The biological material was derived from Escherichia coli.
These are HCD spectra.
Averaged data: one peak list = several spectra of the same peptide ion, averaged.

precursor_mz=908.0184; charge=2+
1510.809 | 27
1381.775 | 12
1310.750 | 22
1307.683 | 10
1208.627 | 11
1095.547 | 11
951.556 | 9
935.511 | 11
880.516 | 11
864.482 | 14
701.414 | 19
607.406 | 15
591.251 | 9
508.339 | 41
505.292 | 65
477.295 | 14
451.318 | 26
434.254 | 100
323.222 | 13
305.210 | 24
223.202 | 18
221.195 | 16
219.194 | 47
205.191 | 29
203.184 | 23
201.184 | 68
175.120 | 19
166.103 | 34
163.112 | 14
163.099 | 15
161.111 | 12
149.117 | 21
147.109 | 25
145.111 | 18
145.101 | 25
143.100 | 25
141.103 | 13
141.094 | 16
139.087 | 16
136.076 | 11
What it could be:
- [iTRAQ8plex]-EAPVYAC[Carbamidomethyl]LVGK[iTRAQ8plex] (very high)
Mods: an iTRAQ 8-plex tag on the N-terminus, carbamidomethylation on C7 and an iTRAQ 8-plex tag on K11; Molecular formula: C68[13C]14H135N19[15N]2O22S; Calculated monoisotopic mass: 1814.0222 Da; Intensity explained: 47%; Bond coverage: 9 of 10; Protein match: Peptidase B (pepB, P37095); Species: Escherichia coli; Order not shown by the fragments: P3-V4
Peak labels: 136.076 immonium Y, 305.210 cleaved tag, 434.254 b1, 451.318 y1, 477.295 a2, 505.292 b2, 508.339 y2, 591.251 PVYAC[Carbamidomethyl] internal, 607.406 y3, 701.414 b4, 864.482 b5, 880.516 y5, 935.511 b6, 951.556 y6, 1095.547 b7, 1208.627 b8, 1307.683 b9, 1310.750 y9, 1381.775 y10